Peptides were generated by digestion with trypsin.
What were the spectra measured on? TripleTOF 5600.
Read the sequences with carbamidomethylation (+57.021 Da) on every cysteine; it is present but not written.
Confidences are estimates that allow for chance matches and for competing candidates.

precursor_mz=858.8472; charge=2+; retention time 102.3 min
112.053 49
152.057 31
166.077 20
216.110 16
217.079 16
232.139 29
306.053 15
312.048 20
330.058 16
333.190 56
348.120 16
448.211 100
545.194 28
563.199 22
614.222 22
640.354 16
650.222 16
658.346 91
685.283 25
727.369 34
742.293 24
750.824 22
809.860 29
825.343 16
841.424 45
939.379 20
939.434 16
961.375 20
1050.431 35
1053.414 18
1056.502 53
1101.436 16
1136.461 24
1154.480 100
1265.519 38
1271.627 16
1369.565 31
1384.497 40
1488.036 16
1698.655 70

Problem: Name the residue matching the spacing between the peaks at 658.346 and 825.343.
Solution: A gap of 166.997 fits serine (S) with phosphorylation, residue mass 166.998.

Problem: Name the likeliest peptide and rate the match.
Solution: SEMSQSQNS[+79.9663]PIDTGR
Estimated confidence: 0.99

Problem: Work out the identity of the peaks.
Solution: 217.079 = b2+ | 232.139 = y2+ | 333.190 = y3+ | 348.120 = b3+ | 448.211 = y4+ | 545.194 = b5-H2O+ | 658.346 = y6+ | 685.283 = y12++ | 727.369 = y7-H3PO4+ | 742.293 = y13-NH3++ | 809.860 = precursor-H3PO4++ | 825.343 = y7+ | 939.379 = y8+ | 1056.502 = y10-H3PO4+ | 1136.461 = y10-H2O+ | 1154.480 = y10+ | 1265.519 = y11-NH3+ | 1369.565 = y12+ | 1384.497 = b12+